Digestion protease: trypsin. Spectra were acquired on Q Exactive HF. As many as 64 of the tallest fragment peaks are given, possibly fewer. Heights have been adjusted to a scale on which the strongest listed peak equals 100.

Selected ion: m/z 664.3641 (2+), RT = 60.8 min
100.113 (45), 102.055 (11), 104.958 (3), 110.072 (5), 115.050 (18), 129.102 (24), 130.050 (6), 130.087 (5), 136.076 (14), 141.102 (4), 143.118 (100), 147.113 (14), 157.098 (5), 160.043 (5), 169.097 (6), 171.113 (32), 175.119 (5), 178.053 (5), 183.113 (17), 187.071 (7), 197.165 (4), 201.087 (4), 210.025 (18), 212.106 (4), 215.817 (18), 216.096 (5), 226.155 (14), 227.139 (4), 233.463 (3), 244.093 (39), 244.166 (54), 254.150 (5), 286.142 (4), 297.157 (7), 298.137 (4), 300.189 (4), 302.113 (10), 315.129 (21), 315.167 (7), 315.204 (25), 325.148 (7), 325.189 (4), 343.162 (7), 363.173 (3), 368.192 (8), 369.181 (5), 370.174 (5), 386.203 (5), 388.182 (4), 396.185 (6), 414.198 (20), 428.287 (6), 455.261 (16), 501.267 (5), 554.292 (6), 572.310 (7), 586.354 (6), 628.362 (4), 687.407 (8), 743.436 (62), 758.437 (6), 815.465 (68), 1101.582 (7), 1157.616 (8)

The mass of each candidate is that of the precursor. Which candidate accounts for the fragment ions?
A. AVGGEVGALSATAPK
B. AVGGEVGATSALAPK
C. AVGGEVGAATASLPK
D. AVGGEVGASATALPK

Pick B, AVGGEVGATSALAPK.

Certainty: 99%
What each peak is: imm(E) at 102.055; GG internal at 115.050; y1-18 at 129.102; y1-17 at 130.087; AP-28 internal at 141.102; a2 at 143.118; y1 at 147.113; VG internal at 157.098; AP internal at 169.097; b2 at 171.113; GE internal at 187.071; y2-18 at 226.155; y2-17 at 227.139; GGE internal at 244.093; y2 at 244.166; GEV internal at 286.142; y3 at 315.204; VGGE internal at 343.162; a5 at 386.203; b5-18 at 396.185; b5 at 414.198; y4 at 428.287; y6 at 586.354; y7 at 687.407; y8 at 758.437; y9 at 815.465; y13 at 1157.616